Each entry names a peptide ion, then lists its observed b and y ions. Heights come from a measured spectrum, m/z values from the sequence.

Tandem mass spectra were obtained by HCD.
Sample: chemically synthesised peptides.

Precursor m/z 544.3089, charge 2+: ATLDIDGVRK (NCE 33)
1016.573 316 [y9+] / 941.505 171 [b9+] / 915.526 4809 [y8+] / 802.442 9999 [y7+] / 785.404 604 [b8+]
687.415 5454 [y6+] / 629.314 120 [b6+] / 574.331 6616 [y5+] / 514.287 292 [b5+] / 508.790 1816 [y9++]
471.256 131 [b9++] / 459.304 5912 [y4+] / 458.267 3432 [y8++] / 402.282 190 [y3+] / 401.725 1227 [y7++]
401.203 2269 [b4+] / 344.211 990 [y6++] / 303.214 485 [y2+] / 287.669 57 [y5++] / 286.176 288 [b3+]
173.092 3537 [b2+] / 147.113 560 [y1+]

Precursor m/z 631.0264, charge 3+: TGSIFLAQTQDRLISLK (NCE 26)
1073.631 93 [y9+] / 972.584 30 [y8+] / 895.512 1068 [y16++] / 867.001 2198 [y15++] / 844.525 25 [y7+]
823.485 1875 [y14++] / 766.943 9999 [y13++] / 729.498 182 [y6+] / 693.409 4189 [y12++] / 636.867 3098 [y11++]
619.345 248 [b6+] / 601.349 772 [y10++] / 537.319 310 [y9++] / 506.261 245 [b5+] / 486.795 97 [y8++]
460.313 27 [y4+] / 422.766 40 [y7++] / 359.193 358 [b4+] / 347.229 289 [y3+] / 260.197 112 [y2+]
246.108 1145 [b3+] / 159.076 985 [b2+] / 147.113 214 [y1+]

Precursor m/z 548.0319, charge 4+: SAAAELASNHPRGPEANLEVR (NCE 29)
944.985 707 [y17++] / 880.464 1689 [y16++] / 823.922 4450 [y15++] / 788.403 3125 [y14++] / 744.887 914 [y13++]
701.363 1705 [y20+++] / 687.865 911 [y12++] / 680.342 647 [b14++] / 677.684 9999 [y19+++] / 672.336 1487 [b20+++]
654.005 6342 [y18+++] / 639.313 644 [b19+++] / 630.326 3776 [y17+++] / 619.336 3940 [y11++] / 596.299 572 [b18+++]
587.311 3867 [y16+++] / 549.617 2053 [y15+++] / 525.938 507 [y14+++] / 403.230 369 [y3+] / 301.151 383 [b4+]
274.187 1854 [y2+] / 230.114 1780 [b3+] / 175.119 848 [y1+] / 159.076 6786 [b2+]

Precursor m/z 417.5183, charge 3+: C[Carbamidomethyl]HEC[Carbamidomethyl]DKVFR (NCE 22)
830.292 651 [b6+] / 702.197 3842 [b5+] / 549.351 1106 [y4+] / 545.759 6318 [y8++] / 477.229 9999 [y7++]
465.184 1050 [b7++] / 427.139 1440 [b3+] / 421.256 6171 [y3+] / 415.650 864 [b6++] / 412.708 2131 [y6++]
332.692 721 [y5++] / 322.187 4150 [y2+] / 298.097 3825 [b2+] / 275.179 2344 [y4++] / 211.132 694 [y3++]
175.119 1783 [y1+]

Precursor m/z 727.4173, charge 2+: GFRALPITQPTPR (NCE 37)
1182.663 750 [b11+] / 1093.636 3054 [y10+] / 1022.599 1665 [y9+] / 984.562 2778 [b9+] / 909.515 9999 [y8+]
856.504 1100 [b8+] / 812.462 1017 [y7+] / 755.456 1546 [b7+] / 699.378 1242 [y6+] / 545.319 1887 [b5+]
470.272 1376 [y4+] / 455.261 242 [y8++] / 432.235 380 [b4+] / 378.232 228 [b7++] / 361.198 2627 [b3+]
321.690 419 [b6++] / 272.172 1501 [y2+] / 205.097 1230 [b2+] / 175.119 1540 [y1+]

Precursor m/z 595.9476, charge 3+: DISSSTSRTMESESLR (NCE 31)
952.440 106 [y8+] / 935.443 25 [b9+] / 851.393 94 [y7+] / 835.904 22 [y15++] / 779.362 9999 [y14++]
735.846 1919 [y13++] / 720.352 214 [y6+] / 692.330 1110 [y12++] / 648.814 580 [y11++] / 598.290 280 [y10++]
591.310 361 [y5+] / 554.774 64 [y9++] / 504.278 53 [y4+] / 417.701 11 [b8++] / 375.235 297 [y3+]
316.150 241 [b3+] / 288.203 50 [y2+] / 229.118 1205 [b2+] / 175.119 399 [y1+]